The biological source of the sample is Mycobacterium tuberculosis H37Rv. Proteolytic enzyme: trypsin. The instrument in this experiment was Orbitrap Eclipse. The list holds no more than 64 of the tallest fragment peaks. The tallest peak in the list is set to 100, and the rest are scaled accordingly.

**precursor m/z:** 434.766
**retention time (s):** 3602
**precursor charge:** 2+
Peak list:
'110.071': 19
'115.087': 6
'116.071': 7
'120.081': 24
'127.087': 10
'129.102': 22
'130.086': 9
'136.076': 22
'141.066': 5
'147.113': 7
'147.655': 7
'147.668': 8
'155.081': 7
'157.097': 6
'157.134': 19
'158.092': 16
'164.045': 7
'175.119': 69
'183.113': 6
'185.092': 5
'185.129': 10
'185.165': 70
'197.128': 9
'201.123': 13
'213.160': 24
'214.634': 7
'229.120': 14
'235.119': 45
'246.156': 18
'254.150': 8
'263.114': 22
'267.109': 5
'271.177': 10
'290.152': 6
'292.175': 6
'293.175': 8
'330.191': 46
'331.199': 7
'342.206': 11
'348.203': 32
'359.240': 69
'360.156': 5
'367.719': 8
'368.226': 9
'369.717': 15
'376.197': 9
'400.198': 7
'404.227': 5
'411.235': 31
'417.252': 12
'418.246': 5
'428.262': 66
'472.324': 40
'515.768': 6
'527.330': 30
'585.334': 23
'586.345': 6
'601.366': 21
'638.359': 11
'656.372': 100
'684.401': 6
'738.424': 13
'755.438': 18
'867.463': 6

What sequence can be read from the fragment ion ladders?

The neutral mass calculated from the precursor m/z 434.766 and charge 2+ is 867.517 Da.

In the y series, reading runs from the C-terminus and begins at water plus a proton (19.018):
y1 175.119: +156.101 = R
y(n) 428.262: +253.143 = maybe P + R; order not shown
y(n) 527.330: +99.068 = V
y(n) 656.372: +129.042 = E
y(n) 755.438: +99.066 = V
Beyond the last y ion, up to the whole peptide (MH+): 113.09 = L/I

b ladder, read from the N-terminal end, beginning with a proton (1.007):
b2 213.160: +212.153 = maybe L/I + V; order not shown
b3 342.206: +129.046 = E

Partial sequence: LVEV<253.143>R. Mass does not tell L from I, so L stands for either.

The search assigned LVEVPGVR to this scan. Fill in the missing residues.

Gap 253.143 -> PGV (253.143)
Calculated mass 867.518 Da; observed 867.517 Da.

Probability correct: 99%
Ion assignments: 127.087 [internal-PG-CO] | 129.102 [internal-GV-CO] | 155.081 [internal-PG] | 157.097 [internal-GV] | 158.092 [y1-NH3] | 175.119 [y1] | 185.165 [a2] | 197.128 [internal-VP] | 201.123 [internal-VE-CO] | 213.160 [b2] | 214.634 [y4++] | 229.120 [internal-VE] | 254.150 [internal-VPG] | 342.206 [b3] | 411.235 [y4-NH3] | 428.262 [y4] | 527.330 [y5] | 638.359 [y6-H2O] | 656.372 [y6] | 755.438 [y7]